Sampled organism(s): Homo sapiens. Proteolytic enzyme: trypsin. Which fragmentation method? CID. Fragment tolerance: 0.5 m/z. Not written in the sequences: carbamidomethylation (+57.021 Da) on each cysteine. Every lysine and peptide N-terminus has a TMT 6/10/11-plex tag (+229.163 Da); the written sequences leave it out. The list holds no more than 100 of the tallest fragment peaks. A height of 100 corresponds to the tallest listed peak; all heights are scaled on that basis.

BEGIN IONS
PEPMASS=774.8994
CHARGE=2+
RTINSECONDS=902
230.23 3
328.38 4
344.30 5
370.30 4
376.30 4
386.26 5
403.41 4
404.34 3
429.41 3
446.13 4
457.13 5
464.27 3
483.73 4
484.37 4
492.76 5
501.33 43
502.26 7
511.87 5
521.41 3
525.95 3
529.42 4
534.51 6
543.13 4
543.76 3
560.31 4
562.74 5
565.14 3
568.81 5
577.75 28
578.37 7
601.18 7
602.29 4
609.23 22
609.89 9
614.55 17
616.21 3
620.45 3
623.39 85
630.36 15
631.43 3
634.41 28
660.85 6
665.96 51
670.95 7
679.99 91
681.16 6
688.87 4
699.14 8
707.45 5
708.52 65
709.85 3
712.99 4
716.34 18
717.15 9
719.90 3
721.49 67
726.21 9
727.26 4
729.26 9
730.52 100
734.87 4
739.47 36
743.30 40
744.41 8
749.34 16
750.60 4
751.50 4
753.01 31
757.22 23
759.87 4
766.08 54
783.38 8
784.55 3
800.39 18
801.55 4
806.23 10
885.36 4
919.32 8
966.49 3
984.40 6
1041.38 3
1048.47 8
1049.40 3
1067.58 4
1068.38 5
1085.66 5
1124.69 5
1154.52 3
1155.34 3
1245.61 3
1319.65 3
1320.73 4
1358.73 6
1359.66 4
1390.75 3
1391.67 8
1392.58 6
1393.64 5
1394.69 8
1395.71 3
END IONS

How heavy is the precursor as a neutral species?
With 1.00728 as the proton mass, (m/z − 1.00728) × 2 = 1547.784 Da.

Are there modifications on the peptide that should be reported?
No modification to report.

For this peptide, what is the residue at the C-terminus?
It is alanine (A).

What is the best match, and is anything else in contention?
RDELGPSTCLTA [high]

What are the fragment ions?
386.26 b(1), 464.27 y(4), 501.33 b(2), 502.26 b(2) iso1, 565.14 y(5), 623.39 b(9)²⁺, 630.36 b(3), 631.43 b(3) iso1, 634.41 y(6)-H2O, 679.99 b(10)²⁺, 726.21 b(4)-NH3, 727.26 b(4)-NH3 iso1, 730.52 b(11)²⁺, 743.30 b(4), 744.41 b(4) iso1, 749.34 y(7), 766.08 p-H2O²⁺, 783.38 b(5)-NH3, 784.55 b(5)-NH3 iso1, 800.39 b(5), 801.55 b(5) iso1, 806.23 y(8), 919.32 y(9), 966.49 b(7)-H2O, 984.40 b(7), 1048.47 y(10), 1049.40 y(10) iso1, 1067.58 b(8)-H2O, 1085.66 b(8), 1245.61 b(9), 1358.73 b(10), 1359.66 b(10) iso1